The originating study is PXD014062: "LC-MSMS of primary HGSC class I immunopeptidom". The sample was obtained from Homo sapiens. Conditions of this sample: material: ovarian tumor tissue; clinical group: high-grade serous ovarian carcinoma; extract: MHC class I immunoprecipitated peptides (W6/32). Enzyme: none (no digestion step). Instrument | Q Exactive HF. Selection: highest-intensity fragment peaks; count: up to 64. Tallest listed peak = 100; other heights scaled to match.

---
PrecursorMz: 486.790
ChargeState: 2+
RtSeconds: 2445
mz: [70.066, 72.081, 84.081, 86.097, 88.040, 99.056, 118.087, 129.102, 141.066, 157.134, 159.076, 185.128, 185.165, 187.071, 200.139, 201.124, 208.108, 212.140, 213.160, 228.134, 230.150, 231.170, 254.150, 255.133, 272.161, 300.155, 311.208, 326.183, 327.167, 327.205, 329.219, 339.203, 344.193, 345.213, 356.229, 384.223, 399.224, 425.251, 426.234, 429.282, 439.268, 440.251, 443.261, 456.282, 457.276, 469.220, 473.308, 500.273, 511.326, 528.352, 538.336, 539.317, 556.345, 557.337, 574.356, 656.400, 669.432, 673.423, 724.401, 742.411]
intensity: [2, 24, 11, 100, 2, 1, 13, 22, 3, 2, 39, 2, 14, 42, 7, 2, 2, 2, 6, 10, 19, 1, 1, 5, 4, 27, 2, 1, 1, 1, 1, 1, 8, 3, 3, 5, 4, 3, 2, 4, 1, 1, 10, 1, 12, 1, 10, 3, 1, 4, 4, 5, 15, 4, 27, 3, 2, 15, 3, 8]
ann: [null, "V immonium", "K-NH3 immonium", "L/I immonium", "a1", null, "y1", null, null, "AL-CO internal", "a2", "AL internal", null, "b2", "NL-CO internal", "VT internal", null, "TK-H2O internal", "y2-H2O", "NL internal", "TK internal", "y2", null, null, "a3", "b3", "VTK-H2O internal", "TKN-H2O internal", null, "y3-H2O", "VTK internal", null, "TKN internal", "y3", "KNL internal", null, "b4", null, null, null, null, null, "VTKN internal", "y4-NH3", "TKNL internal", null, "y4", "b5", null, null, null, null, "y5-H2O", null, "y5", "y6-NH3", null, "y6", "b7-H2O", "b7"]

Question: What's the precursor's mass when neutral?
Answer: 971.565 Da, i.e. (m/z − 1.00728) × 2.

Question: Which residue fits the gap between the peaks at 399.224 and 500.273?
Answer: The spacing comes out at 101.049. That corresponds to threonine (T), residue mass 101.048.

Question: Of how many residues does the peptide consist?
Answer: Number of residues: 9.

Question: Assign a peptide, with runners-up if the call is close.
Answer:
- DALVTKNLV 99%

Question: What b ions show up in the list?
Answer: b2, b3, b4, b5 and b7.

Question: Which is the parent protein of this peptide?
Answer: rRNA 2'-O-methyltransferase fibrillarin (FBL, P22087), residues 104 to 112.